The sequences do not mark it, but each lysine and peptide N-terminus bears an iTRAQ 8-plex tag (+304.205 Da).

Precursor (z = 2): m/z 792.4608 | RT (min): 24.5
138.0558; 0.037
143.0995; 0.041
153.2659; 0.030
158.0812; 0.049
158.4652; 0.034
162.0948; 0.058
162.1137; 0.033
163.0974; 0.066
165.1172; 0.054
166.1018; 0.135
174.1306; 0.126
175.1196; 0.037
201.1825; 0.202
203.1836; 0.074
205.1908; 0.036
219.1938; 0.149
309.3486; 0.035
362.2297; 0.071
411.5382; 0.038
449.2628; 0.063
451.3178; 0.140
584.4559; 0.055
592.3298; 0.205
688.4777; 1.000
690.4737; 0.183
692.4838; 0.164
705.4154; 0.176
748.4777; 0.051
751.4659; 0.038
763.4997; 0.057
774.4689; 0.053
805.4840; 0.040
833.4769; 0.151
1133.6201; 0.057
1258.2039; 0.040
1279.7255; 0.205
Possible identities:
* GSE(+14.02)LQTQAK [90%]
Mods: methylation on E3
Formula: C54[13C]14H118N18[15N]2O22
Theoretical neutral mass: 1582.9140 Da
Precursor mass error: -4.4 ppm
Matched intensity: 23%
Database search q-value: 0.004
Protein: Apolipoprotein A-II (APOA2, P81644)
Position in protein: 54-62
Taxon: Bos taurus
Order taken from the database: T6-A8
What each peak is:
451.3178  y1+
751.4659  y4+
362.2297  b1+
449.2628  b2+
592.3298  b3+
705.4154  b4+
833.4769  b5+
1133.6201  b8+

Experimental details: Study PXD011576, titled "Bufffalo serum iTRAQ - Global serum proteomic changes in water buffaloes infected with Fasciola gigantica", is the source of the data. The analysed material came from Bos taurus. The digest was prepared with trypsin. The measurements used LTQ Orbitrap as the mass spectrometer and HCD for fragmentation.